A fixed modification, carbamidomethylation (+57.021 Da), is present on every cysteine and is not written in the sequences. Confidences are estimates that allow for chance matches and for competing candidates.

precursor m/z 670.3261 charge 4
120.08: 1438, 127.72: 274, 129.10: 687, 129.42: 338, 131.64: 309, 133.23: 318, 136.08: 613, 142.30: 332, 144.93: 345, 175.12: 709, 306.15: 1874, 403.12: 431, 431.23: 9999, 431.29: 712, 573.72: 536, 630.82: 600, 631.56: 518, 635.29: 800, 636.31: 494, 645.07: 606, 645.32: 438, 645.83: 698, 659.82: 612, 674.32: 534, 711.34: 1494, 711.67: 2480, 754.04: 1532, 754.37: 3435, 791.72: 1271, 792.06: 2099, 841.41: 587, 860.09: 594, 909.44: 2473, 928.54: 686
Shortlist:
1. TGFLKIDEYMRNFSDLRNGMDR: 0.90
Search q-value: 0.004
Source protein: Protein phosphatase 1B (PPM1B, O75688)
Residues: 108-129
Taxon: Homo sapiens
Observed mass: 2677.275 Da
Annotated peaks: immonium F 120.08 | immonium Y 136.08 | y1 175.12 | b3 306.15 | y7++ 431.23 | y20++++ 630.82 | y15+++ 635.29 | y21++++ 645.07 | y17+++ 711.34 | y17+++ iso1 711.67 | y18+++ 754.04 | y18+++ iso1 754.37 | y19+++ 791.72 | y19+++ iso1 792.06 | b15++ 909.44

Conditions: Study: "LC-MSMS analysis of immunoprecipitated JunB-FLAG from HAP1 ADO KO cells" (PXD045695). The sample was taken from Homo sapiens. The study asks whether N-terminal cysteine proteins are acetylated by NatA or oxidised by the oxygen-sensing enzyme ADO. Here, FLAG-tagged JunB was immunoprecipitated from ADO knockout HAP1 cells treated with control siRNA or siRNA against NAA10 or NAA20, with two biological replicates each. The JunB N-terminal acetylation status was then determined by LC-MS/MS. Conditions of this sample: strain: HAP1; material: cells; genotype: ADO knockout, transfected with JUNB-FLAG plasmid; health: chronic myelogenous leukemia derived cell line; treatment: non-targeting control siRNA; dose: 25 nM siRNA; medium: IMDM; extract: JUNB-FLAG immunoprecipitation (Flag-Trap), Arg-C digest. Fragment spectra were generated by HCD and measured on Orbitrap Eclipse.